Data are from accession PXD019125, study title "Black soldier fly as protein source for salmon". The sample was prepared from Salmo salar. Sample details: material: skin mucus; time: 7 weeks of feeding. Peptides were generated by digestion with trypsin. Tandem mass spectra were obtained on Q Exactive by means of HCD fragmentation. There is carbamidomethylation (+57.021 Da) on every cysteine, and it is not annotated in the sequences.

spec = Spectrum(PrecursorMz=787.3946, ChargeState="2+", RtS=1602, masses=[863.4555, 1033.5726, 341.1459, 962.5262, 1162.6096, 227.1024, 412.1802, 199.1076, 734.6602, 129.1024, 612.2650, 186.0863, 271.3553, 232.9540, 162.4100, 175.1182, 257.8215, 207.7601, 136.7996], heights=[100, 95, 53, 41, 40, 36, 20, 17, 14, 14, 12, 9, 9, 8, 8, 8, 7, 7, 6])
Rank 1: PENAEAVSATLTTNR (99%)
Mods: none
Chemical formula: C64H108N20O26
Monoisotopic mass: 1572.7744 Da
Precursor mass error: +0.2 ppm
Bonds covered: 7 of 14
Neutral mass: 1572.775 Da
Peptide ends: one end was not made by the enzyme
Order not shown by the fragments: P1-E2, S8-N14
Assigned peaks:
175.1182,y1 +R
863.4555,y8
962.5262,y9 +V
1033.5726,y10 +A
1162.6096,y11 +E
227.1024,b2 +PE
341.1459,b3 +N
412.1802,b4 +A
612.2650,b6 +EA
199.1076,a2
186.0863,internal NA